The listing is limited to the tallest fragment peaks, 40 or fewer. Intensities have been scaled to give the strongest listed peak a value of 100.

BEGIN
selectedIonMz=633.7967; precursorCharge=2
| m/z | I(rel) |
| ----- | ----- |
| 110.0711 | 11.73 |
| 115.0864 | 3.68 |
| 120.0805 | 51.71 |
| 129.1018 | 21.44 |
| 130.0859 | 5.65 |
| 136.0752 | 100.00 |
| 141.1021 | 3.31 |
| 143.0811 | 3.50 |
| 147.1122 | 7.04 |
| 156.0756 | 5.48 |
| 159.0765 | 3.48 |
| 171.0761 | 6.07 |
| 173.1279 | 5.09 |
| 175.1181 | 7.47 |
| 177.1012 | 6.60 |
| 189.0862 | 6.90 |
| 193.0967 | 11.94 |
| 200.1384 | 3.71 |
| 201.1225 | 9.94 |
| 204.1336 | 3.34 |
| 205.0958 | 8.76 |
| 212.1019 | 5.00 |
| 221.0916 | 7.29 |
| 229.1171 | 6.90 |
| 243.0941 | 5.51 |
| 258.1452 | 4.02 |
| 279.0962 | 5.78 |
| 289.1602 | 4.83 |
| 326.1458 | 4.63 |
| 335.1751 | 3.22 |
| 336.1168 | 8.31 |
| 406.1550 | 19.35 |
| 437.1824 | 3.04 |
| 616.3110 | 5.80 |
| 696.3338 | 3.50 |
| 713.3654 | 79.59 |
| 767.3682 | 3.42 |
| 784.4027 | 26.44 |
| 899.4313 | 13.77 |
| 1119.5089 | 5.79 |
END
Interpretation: FGYDAPNNVNR - confident, 99%
Modifications: none | Molecular formula: C55H79N17O18 | Calculated monoisotopic mass: 1265.5789 Da | Intensity explained: 72% | Neutral mass: 1265.579 Da | Stretches of unproven order: N7-V9
Matched peaks: y1 +R = 175.1181, y2 +N = 289.1602, y5 +NNV = 616.3110, y6 +P = 713.3654, y7 +A = 784.4027, y8 +D = 899.4313, y10 +GY = 1119.5089, b2 +FG = 205.0958, y6-NH3 = 696.3338, y7-NH3 = 767.3682, a2 = 177.1012, internal-GY-CO = 193.0967, internal-PN = 212.1019, internal-GY = 221.0916, internal-YD = 279.0962, internal-PNN = 326.1458, internal-GYD = 336.1168, imm(F) = 120.0805, imm(Y) = 136.0752

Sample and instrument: The peptides come from proteins digested with trypsin. The data come from Q Exactive. The software merged each recognised isotope cluster into one peak at charge 1.